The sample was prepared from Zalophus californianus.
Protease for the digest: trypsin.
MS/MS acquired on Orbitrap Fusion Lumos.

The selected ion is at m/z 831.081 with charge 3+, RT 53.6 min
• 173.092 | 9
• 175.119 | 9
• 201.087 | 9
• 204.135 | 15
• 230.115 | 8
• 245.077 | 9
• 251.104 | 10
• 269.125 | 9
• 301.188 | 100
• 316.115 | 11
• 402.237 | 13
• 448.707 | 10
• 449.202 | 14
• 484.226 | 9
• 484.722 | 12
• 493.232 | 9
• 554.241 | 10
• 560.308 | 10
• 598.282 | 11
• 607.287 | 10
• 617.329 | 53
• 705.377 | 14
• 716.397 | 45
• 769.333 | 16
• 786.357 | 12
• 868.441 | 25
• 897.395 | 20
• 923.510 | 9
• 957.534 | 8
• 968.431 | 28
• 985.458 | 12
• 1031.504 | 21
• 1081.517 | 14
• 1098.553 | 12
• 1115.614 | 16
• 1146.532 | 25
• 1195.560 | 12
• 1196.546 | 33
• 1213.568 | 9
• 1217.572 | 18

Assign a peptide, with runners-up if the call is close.
#1 QGTFHSQQALDYGTQLVGGTTPGK (very strong)

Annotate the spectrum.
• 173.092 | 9 [n/a]
• 175.119 | 9 [n/a]
• 201.087 | 9 [n/a]
• 204.135 | 15 [y2]
• 230.115 | 8 [TQ internal]
• 245.077 | 9 [n/a]
• 251.104 | 10 [n/a]
• 269.125 | 9 [b3-H2O]
• 301.188 | 100 [y3]
• 316.115 | 11 [n/a]
• 402.237 | 13 [y4]
• 448.707 | 10 [b8-H2O 2+]
• 449.202 | 14 [b8-NH3 2+]
• 484.226 | 9 [b9-H2O 2+]
• 484.722 | 12 [b9-NH3 2+]
• 493.232 | 9 [b9 2+]
• 554.241 | 10 [b5-NH3]
• 560.308 | 10 [y6]
• 598.282 | 11 [b11-H2O 2+]
• 607.287 | 10 [b11 2+]
• 617.329 | 53 [y7]
• 705.377 | 14 [n/a]
• 716.397 | 45 [y8]
• 769.333 | 16 [b7-NH3]
• 786.357 | 12 [b7]
• 868.441 | 25 [n/a]
• 897.395 | 20 [b8-NH3]
• 923.510 | 9 [n/a]
• 957.534 | 8 [y10]
• 968.431 | 28 [b9-NH3]
• 985.458 | 12 [b9]
• 1031.504 | 21 [n/a]
• 1081.517 | 14 [b10-NH3]
• 1098.553 | 12 [n/a]
• 1115.614 | 16 [y12]
• 1146.532 | 25 [n/a]
• 1195.560 | 12 [b11-H2O]
• 1196.546 | 33 [b11-NH3]
• 1213.568 | 9 [b11]
• 1217.572 | 18 [n/a]

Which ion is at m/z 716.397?
The peak at m/z 716.397 is the ion y8, which here means the last 8 residues (VGGTTPGK), charge 1+.

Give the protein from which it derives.
Succinate--CoA ligase [ADP/GDP-forming] subunit alpha, mitochondrial (SUCLG1, A0A6J2FEH1), residues 67 to 90.

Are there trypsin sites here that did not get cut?
Zero.

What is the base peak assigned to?
The peak at m/z 301.188 belongs to y3, i.e. the last 3 residues (PGK), charge 1+.